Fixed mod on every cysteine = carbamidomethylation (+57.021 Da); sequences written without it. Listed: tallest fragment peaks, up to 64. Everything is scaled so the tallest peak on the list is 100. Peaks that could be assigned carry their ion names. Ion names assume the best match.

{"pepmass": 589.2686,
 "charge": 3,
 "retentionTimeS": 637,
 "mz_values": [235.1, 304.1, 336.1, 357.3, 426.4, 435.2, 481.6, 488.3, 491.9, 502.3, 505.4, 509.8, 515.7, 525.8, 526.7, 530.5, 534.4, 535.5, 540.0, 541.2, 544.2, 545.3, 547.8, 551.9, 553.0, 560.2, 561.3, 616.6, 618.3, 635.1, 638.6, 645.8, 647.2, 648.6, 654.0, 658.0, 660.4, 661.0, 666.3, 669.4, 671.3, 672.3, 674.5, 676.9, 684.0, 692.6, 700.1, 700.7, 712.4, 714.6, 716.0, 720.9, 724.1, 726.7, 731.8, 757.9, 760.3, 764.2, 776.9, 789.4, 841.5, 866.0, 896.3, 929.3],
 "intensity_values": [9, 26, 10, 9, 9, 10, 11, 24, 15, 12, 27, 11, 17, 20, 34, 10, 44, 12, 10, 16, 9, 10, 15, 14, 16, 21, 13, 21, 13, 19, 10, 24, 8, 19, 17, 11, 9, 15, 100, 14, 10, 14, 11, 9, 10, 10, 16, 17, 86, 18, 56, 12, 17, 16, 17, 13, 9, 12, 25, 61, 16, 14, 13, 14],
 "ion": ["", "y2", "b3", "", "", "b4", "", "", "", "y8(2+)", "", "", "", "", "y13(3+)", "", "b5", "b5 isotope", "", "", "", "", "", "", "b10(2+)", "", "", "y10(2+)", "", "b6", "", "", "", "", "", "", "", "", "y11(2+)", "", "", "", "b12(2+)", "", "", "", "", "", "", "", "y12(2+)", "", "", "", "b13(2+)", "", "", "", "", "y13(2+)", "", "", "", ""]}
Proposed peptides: {"TSM[Oxidation]VVTKPEDNEDER": 0.99}
Elemental formula: C70H116N20O31S; Calculated monoisotopic mass: 1764.7836 Da; Precursor mass error: +0.2 ppm; Intensity explained: 37%; Backbone bonds with an ion: 9 of 14; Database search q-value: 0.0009; Source protein: Inter-alpha-trypsin inhibitor heavy chain H3 (ITIH3, Q06033); Position in protein: 599-613; Organism: Homo sapiens; Neutral mass: 1764.784 Da; Residues the ladder does not order: T1-S2, P8-D10, N11-E12, E14-R15

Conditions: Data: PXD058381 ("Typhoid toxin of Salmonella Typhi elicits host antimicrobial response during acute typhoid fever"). Sample source (organism): Homo sapiens. Peptides were generated by digestion with trypsin. These are CID spectra acquired on LTQ Orbitrap Elite. Fragment tolerance: 0.5 m/z.